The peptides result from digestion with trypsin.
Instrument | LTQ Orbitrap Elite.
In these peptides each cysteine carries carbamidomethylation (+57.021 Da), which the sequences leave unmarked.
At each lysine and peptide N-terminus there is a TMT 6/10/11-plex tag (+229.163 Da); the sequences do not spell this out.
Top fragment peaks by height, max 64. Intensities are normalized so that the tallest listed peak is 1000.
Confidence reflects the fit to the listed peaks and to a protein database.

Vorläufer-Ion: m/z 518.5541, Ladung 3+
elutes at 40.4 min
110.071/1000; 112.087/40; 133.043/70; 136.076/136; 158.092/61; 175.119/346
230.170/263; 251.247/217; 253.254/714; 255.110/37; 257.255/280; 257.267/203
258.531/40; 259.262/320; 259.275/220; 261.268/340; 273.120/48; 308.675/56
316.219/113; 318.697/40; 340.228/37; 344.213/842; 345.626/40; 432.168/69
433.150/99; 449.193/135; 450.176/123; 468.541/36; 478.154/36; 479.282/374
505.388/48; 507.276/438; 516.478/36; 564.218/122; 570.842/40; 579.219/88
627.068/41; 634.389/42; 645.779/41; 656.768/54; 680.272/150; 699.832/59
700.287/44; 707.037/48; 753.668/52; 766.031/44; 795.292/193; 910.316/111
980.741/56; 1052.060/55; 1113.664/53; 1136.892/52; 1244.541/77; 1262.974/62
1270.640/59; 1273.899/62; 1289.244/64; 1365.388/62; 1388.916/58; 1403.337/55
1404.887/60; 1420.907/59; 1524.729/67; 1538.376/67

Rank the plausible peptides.
NYHDDTECDR
Match confidence: 0.99

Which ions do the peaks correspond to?
imm H at 110.071; b1 at 344.213; b2 at 507.276; a2 at 479.282; y1 at 175.119; cleaved tag at 230.170; y6 at 795.292; y5 at 680.272; imm Y at 136.076; y3 at 450.176; a1 at 316.219; y7 at 910.316; y3-NH3 at 433.150; y4 at 579.219; imm C(cam) at 133.043; y3-H2O at 432.168; y1-NH3 at 158.092; y2-NH3 at 273.120; imm R-NH3 at 112.087

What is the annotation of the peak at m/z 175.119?
The annotation at m/z 175.119 is y1, which stands for the last residue (R), charge 1+.

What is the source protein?
Metalloendopeptidase (MGAL_10B042933, A0A8B6GRQ7), residues 603 to 612.

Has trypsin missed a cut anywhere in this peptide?
Missed sites: 0.

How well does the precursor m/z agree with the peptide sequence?
The calculated value is m/z 518.5545, and the resulting error is -0.7 ppm.